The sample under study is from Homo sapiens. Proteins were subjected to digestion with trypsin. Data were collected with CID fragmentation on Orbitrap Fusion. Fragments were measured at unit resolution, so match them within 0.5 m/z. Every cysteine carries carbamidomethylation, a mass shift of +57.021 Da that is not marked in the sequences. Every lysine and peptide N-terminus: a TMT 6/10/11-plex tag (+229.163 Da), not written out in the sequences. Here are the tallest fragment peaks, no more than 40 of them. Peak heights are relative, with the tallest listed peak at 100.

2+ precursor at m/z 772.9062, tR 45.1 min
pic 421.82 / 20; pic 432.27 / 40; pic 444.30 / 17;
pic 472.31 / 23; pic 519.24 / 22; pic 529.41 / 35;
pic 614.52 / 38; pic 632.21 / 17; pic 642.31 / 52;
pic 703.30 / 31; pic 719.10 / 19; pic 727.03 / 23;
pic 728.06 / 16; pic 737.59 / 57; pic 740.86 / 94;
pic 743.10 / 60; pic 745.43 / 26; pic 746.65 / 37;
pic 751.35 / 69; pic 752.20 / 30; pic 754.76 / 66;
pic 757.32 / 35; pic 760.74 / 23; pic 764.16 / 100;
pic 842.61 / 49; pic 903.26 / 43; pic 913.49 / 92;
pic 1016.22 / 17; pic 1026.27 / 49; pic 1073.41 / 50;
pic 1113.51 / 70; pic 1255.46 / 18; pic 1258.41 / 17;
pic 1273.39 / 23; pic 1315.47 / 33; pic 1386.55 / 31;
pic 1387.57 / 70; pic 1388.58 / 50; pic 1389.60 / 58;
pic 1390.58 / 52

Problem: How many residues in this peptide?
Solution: A total of 13 residues.

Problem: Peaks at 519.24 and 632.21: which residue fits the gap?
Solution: The distance between the peaks is 112.97, which fits the residue mass of leucine or isoleucine (L/I), 113.08.

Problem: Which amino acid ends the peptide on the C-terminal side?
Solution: Arginine, R.

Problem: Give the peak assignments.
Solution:
- y3, 432.27
- y4, 519.24
- y5, 632.21
- y6, 703.30
- y8, 903.26
- y9, 1016.22
- y10, 1073.41
- y12, 1258.41
- b3, 472.31
- b4, 529.41
- b5, 642.31
- b8, 913.49
- b10, 1113.51
- b11, 1273.39
- b11-18, 1255.46
- a3, 444.30
- precursor-18^2+, 764.16

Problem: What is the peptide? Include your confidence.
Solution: GGQGLEAALSCPR
How sure: 0.99